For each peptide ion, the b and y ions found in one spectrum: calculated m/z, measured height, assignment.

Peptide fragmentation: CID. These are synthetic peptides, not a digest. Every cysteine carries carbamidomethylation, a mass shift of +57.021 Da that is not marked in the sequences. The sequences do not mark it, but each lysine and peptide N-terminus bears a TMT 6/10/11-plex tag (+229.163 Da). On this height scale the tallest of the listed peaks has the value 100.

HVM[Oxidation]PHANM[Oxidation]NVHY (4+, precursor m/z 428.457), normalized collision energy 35
182.081 | 26 y1; 233.652 | 5 b2^2; 283.153 | 11 b5^3; 307.170 | 26 b3^2; 319.140 | 21 y2; 340.147 | 11 y5^2; 344.846 | 68 b7^3; 355.696 | 5 b4^2; 366.831 | 5 y9^3; 367.229 | 74 b1;
393.858 | 16 b8^3; 397.169 | 47 y6^2; 415.843 | 11 y10^3; 418.208 | 16 y3; 432.687 | 11 y7^2; 448.866 | 26 y11^3; 459.745 | 21 b6^2; 464.895 | 11 b10^3; 466.298 | 11 b2; 501.217 | 68 y8^2;
510.582 | 100 b11^3; 516.766 | 74 b7^2; 532.251 | 21 y4; 549.743 | 47 y9^2; 590.284 | 11 b8^2; 613.333 | 21 b3; 623.261 | 16 y10^2; 647.305 | 37 b9^2; 679.287 | 16 y5; 696.839 | 37 b10^2;
793.330 | 5 y6

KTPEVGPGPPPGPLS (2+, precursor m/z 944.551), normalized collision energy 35
316.187 | 2 y3; 470.261 | 10 y5; 567.314 | 49 y6; 584.361 | 3 b7^2; 587.428 | 13 b1; 612.871 | 22 b8^2; 661.398 | 47 b9^2; 664.366 | 69 y7; 688.476 | 18 b2; 709.924 | 15 b10^2;
721.388 | 6 y8; 758.450 | 5 b11^2; 785.529 | 1 b3; 786.961 | 65 b12^2; 818.441 | 28 y9; 835.488 | 4 b13^2; 875.462 | 34 y10; 892.030 | 100 b14^2; 914.571 | 23 b4; 974.531 | 6 y11;
1013.640 | 48 b5; 1070.661 | 57 b6; 1167.714 | 5 b7; 1200.626 | 9 y13; 1224.735 | 82 b8; 1301.674 | 3 y14; 1321.788 | 26 b9; 1418.841 | 3 b10; 1572.915 | 5 b12

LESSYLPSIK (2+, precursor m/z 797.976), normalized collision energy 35
343.254 | 8 b1; 376.276 | 19 y1; 472.297 | 19 b2; 489.360 | 7 y2; 559.329 | 8 b3; 576.392 | 5 y3; 646.361 | 15 b4; 673.445 | 100 y4; 786.529 | 15 y5; 809.424 | 35 b5;
922.508 | 67 b6; 949.592 | 11 y6; 1019.561 | 2 b7; 1036.624 | 8 y7; 1106.593 | 6 b8; 1123.656 | 16 y8; 1219.677 | 5 b9; 1252.699 | 11 y9

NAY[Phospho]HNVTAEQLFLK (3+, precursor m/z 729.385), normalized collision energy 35
344.213 | 2 b1; 375.260 | 2 y4^2; 376.276 | 36 y1; 398.173 | 3 b4^2; 415.250 | 2 b2; 439.289 | 1 y5^2; 455.195 | 19 b5^2; 489.360 | 39 y2; 503.810 | 1 y6^2; 504.729 | 25 b6^2;
539.329 | 1 y7^2; 555.253 | 7 b7^2; 589.853 | 2 y8^2; 590.771 | 10 b8^2; 636.428 | 59 y3; 639.387 | 2 y9^2; 655.292 | 23 b9^2; 658.280 | 6 b3; 719.322 | 45 b10^2; 749.512 | 22 y4;
764.938 | 1 y11^2; 775.864 | 100 b11^2; 795.339 | 4 b4; 849.398 | 57 b12^2; 877.571 | 13 y5; 905.940 | 37 b13^2; 909.382 | 2 b5; 921.971 | 1 y13^2; 1006.613 | 12 y6; 1008.450 | 7 b6;
1077.651 | 6 y7; 1109.498 | 2 b7; 1178.698 | 6 y8; 1180.535 | 3 b8; 1309.578 | 2 b9

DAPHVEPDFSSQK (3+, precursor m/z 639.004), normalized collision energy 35
325.677 | 42 b4^2; 345.197 | 5 b1; 375.211 | 21 b5^2; 376.276 | 13 y1; 416.234 | 8 b2; 439.732 | 100 b6^2; 488.258 | 6 b7^2; 504.334 | 12 y2; 513.287 | 10 b3; 519.277 | 48 y7^2;
545.772 | 29 b8^2; 583.798 | 5 y8^2; 591.366 | 16 y3; 619.306 | 14 b9^2; 650.346 | 15 b4; 662.822 | 7 b10^2; 678.398 | 20 y4; 701.862 | 2 y10^2; 706.338 | 4 b11^2; 749.414 | 11 b5;
750.388 | 3 y11^2; 770.367 | 6 b12^2; 785.907 | 4 y12^2; 825.467 | 16 y5; 878.457 | 35 b6; 940.494 | 3 y6; 1037.547 | 46 y7; 1166.589 | 6 y8